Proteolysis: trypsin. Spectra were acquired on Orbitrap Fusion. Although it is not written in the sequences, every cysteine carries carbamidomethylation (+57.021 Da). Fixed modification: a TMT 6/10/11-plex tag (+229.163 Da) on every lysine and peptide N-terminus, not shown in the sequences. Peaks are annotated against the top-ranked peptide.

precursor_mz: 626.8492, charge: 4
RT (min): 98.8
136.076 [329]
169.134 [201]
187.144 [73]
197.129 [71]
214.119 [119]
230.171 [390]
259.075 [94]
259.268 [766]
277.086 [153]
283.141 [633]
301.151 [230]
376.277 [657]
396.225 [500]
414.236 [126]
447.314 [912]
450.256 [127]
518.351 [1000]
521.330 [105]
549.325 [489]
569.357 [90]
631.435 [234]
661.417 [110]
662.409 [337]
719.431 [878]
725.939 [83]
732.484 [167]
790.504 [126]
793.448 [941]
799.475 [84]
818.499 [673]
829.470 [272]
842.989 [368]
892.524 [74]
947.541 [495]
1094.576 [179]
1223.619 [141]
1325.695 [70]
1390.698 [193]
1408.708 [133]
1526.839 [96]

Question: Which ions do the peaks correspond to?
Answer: 518.351 y3, 447.314 y2, 719.431 b5, 818.499 b6, 376.277 y1, 947.541 b7, 549.325 b3, 230.171 tag ion, 662.409 b4, 136.076 imm Y, 631.435 y4, 1094.576 b8, 732.484 y5, 277.086 EM(ox) internal, 1223.619 b9, 450.256 b2, 790.504 a6, 521.330 a3, 259.075 EM(ox)-H2O internal

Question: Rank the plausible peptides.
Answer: YGVLGVEM(ox)ETTALYTLAAK [confident, 99%]

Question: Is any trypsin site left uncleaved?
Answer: Missed cleavages: none.

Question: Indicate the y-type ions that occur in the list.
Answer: y1, y2, y3, y4 and y5.

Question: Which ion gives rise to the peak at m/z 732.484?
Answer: Peak at m/z 732.484, assigned y5: the last 5 residues (TLAAK), charge 1+.